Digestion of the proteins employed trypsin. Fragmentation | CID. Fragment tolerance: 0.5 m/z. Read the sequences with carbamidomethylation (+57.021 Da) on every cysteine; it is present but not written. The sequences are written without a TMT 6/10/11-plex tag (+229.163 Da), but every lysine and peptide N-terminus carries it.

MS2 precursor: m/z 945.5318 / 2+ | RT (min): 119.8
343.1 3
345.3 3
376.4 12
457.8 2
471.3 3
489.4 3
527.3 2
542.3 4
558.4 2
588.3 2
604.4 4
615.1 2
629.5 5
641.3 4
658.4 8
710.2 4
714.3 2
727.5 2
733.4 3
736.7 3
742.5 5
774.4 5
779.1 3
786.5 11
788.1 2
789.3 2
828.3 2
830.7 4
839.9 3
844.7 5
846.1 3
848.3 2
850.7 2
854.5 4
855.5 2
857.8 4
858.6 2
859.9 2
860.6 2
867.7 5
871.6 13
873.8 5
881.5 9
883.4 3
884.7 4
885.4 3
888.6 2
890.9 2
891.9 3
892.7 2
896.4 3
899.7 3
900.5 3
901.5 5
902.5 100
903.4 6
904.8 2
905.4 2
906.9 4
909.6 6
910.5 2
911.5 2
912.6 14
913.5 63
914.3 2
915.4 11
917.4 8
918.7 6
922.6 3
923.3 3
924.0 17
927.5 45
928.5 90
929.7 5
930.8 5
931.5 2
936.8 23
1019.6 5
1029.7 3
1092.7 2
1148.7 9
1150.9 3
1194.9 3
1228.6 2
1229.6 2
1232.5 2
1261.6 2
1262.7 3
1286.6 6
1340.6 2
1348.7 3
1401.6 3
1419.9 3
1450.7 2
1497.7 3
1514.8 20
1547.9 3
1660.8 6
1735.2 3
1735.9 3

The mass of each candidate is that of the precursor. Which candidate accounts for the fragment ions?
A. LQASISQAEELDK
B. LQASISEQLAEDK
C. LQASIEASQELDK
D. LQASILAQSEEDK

C, sequence LQASIEASQELDK. Matched b and y ion counts: 17 for A, 14 for B, 20 for C and 15 for D.

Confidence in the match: very high, 99%
Peaks accounted for: 376.4 y1; 471.3 b2; 604.4 y3; 629.5 b4; 733.4 y4; 742.5 b5; 774.4 y12++; 854.5 b6-NH3; 855.5 b6-NH3 13C; 871.6 b6; 931.5 y6-NH3; 936.8 p-H2O++; 1019.6 y7; 1029.7 b8; 1148.7 y8; 1348.7 y10; 1419.9 y11; 1514.8 b12; 1547.9 y12